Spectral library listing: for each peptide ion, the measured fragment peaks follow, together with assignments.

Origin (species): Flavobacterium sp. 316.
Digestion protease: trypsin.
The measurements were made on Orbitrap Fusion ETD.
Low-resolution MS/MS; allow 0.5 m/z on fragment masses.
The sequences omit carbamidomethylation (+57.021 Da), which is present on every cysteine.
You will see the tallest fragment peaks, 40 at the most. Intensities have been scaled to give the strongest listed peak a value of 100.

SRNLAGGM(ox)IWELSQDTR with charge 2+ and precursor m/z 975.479
	129.19	7%
	136.18	6%
	159.12	4% = imm. W
	175.24	12% = y1
	185.06	4%
	217.18	4%
	227.18	10% = b2-NH3
	244.19	5% = b2
	259.21	8% = y2-NH3
	275.19	4%
	276.18	72% = y2
	277.20	7%
	329.22	4%
	330.11	5% = a3
	333.19	3%
	341.16	9% = b3-NH3
	358.24	5% = b3
	426.21	4%
	440.80	4%
	443.36	4% = a4
	454.20	5% = b4-NH3
	471.37	5% = b4
	660.22	4%
	686.36	3%
	711.35	3%
	719.35	5% = y6
	720.45	4%
	739.46	4%
	798.50	7%
	799.51	5%
	865.48	4%
	916.03	9%
	943.76	100%
	944.47	50%
	945.15	5%
	1148.51	4%
	1167.64	4%
	1344.61	3% = b12
	1610.81	3%
	1611.88	11%
Reliability: high, 99%

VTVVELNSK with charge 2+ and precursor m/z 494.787
	120.26	4%
	128.23	5%
	129.15	8% = y1-H2O
	130.13	5%
	136.15	8%
	147.05	6% = y1
	159.22	4%
	171.14	14%
	173.16	100% = a2
	174.16	8%
	175.11	4%
	185.30	4%
	199.16	10%
	200.15	2%
	201.16	36% = b2
	202.10	4%
	216.16	3% = y2-H2O
	219.14	6%
	229.13	6%
	234.22	7% = y2
	300.26	7% = b3
	301.22	2%
	328.17	8%
	331.21	6% = y3-NH3
	348.17	13% = y3
	349.13	3%
	357.18	3%
	444.25	3% = y4-NH3
	461.28	13% = y4
	462.26	4% = y4 iso1
	555.40	3%
	562.79	2%
	572.37	4% = y5-H2O
	589.46	3%
	590.35	18% = y5
	591.34	5% = y5 iso1
	689.43	19% = y6
	690.39	7% = y6 iso1
	788.45	19% = y7
	789.43	6% = y7 iso1
Reliability: high, 99%

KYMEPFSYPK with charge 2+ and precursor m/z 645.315
	129.17	100% = y1-H2O
	130.12	17%
	136.11	41% = imm. Y
	141.22	9%
	147.15	17% = y1
	175.20	17%
	183.19	7%
	185.12	9%
	186.11	12%
	201.14	84%
	202.12	14%
	217.12	10%
	226.18	15% = y2-H2O
	229.16	20%
	244.21	62% = y2
	245.21	17%
	246.22	8%
	247.17	15%
	261.25	10%
	274.20	9% = b2-H2O
	314.12	11%
	332.24	14%
	407.21	12% = y3
	467.40	8%
	477.27	12% = y4-NH3
	495.22	10%
	555.45	7%
	577.76	8%
	612.38	14%
	613.37	9%
	627.40	9%
	738.42	28% = y6
	739.41	10% = y6 iso1
	749.42	17%
	750.37	13%
	867.44	9% = y7
	998.48	19% = y8
	999.52	9% = y8 iso1
	1161.54	11% = y9
	1162.57	11%
Reliability: high, 99%